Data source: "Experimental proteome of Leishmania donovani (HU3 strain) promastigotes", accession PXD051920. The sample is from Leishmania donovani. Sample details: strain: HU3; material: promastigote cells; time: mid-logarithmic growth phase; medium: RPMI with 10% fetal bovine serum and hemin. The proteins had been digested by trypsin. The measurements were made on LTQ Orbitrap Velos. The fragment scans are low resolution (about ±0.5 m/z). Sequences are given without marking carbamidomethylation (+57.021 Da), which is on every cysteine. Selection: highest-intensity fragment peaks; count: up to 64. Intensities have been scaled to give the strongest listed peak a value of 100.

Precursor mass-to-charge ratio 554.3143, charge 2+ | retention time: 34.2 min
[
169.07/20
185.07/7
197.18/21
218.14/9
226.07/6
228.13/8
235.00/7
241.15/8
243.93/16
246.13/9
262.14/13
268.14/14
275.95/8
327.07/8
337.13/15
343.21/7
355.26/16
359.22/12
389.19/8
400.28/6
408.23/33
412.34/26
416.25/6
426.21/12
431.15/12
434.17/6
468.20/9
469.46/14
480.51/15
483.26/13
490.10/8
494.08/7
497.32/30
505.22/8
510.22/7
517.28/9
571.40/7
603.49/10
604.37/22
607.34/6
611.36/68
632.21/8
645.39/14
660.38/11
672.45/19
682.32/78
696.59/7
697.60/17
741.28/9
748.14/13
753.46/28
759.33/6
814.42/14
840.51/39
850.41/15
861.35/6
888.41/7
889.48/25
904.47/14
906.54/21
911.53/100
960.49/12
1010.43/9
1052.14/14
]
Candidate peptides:
1) PVASAAGAAPAPK (prob. 99%)
Chemical formula: C49H82N14O15; Monoisotopic mass: 1106.6084 Da; Matched intensity: 49%; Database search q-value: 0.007; Neutral mass: 1106.614 Da; Stretches of unproven order: P1-V2, G7-A8, P10-K13
Identified fragments:
412.34	y4
483.26	y5
611.36	y7
682.32	y8
753.46	y9
840.51	y10
911.53	y11
197.18	b2
268.14	b3
355.26	b4
426.21	b5
497.32	b6
696.59	b9
337.13	b4-H2O
408.23	b5-H2O
607.34	b8-H2O